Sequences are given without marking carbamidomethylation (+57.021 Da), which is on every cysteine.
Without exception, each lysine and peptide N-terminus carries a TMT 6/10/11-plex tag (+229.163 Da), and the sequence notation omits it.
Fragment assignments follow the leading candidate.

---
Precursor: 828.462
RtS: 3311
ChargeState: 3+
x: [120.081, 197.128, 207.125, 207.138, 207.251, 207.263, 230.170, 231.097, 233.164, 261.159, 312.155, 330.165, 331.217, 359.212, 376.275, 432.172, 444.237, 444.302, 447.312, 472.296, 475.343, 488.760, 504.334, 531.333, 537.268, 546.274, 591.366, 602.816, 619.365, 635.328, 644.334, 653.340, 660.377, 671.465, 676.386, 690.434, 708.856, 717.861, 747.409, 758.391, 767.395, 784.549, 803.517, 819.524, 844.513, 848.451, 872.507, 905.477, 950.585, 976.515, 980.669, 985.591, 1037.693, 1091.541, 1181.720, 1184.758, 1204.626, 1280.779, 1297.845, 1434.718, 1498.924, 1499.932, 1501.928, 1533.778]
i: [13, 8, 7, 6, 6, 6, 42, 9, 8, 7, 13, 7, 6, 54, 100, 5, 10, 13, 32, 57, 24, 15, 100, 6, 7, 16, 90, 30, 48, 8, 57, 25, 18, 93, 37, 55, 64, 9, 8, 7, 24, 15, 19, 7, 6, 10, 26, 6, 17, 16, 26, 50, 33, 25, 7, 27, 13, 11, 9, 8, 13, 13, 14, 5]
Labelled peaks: y(1) +K 376.275 | y(2) +A 447.312 | y(3) +G 504.334 | y(4) +S 591.366 | y(5) +V 690.434 | y(6) +I 803.517 | y(7) +F 950.585 | b(3) +STL 531.333 | b(4) +E 660.377 | b(5) +S 747.409 | b(6) +T 848.451 | b(7) +G 905.477 | b(8) +A 976.515 | b(9) +D 1091.541 | b(10) +L 1204.626 | b(12) +TE 1434.718 | b(13) +V 1533.778 | int. LES-18 312.155 | int. LES 330.165 | imm(F) 120.081 | whole tag 230.170
Proposed sequence: STLESTGADLTEVFIVSGAK - firm
PTMs: only the fixed ones; Formula: C104[13C]8H185N23[15N]2O37; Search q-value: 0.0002; Protein's organism: Oceanidesulfovibrio marinus; Measured neutral mass: 2482.364 Da

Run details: Sampled organism(s): Oceanidesulfovibrio marinus. Sample conditions: run type: fraction series; strain: CS1; material: cells. Enzymatic digestion was performed using trypsin. Fragmentation: HCD; instrument: Q Exactive Plus.